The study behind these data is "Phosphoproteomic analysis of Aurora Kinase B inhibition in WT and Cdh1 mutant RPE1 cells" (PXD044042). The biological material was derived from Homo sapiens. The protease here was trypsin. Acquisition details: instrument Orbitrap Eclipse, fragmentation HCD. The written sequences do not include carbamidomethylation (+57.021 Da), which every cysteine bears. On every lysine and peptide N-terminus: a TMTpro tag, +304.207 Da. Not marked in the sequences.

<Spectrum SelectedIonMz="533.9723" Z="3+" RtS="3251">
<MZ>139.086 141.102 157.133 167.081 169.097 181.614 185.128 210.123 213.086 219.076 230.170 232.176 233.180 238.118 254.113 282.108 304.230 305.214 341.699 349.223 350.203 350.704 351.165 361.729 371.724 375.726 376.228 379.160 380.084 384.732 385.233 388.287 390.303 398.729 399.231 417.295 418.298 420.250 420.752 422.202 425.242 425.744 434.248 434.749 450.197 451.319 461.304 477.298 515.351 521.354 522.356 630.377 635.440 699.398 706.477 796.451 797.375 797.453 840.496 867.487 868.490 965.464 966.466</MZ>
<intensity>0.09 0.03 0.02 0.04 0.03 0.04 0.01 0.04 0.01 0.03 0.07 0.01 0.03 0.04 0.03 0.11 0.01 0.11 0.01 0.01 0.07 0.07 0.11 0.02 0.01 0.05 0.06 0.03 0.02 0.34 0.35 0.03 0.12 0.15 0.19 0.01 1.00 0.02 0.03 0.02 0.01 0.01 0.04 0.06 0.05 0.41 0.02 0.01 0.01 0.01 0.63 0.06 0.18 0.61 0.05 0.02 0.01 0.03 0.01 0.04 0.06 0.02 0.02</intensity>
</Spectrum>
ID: LPDS(+79.97)PALAK
Probability: 0.99
Mods: phosphorylation on S4 | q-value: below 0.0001 | Protein: Stromal interaction molecule 1 (STIM1, Q13586) | Taxon: Homo sapiens | Residues the ladder does not order: none
Annotation:
m/z 141.102: internal PA-CO
m/z 157.133: internal AL-CO
m/z 169.097: internal PA
m/z 185.128: internal AL
m/z 213.086: internal PD
m/z 305.214: cleaved tag
m/z 380.084: internal PDS(+79.97)
m/z 390.303: a1
m/z 418.298: b1
m/z 451.319: y1
m/z 515.351: b2
m/z 522.356: y2
m/z 630.377: b3
m/z 635.440: y3
m/z 699.398: b4-H3PO4
m/z 706.477: y4
m/z 796.451: b5-H3PO4
m/z 797.375: b4
m/z 867.487: b6-H3PO4
m/z 965.464: b6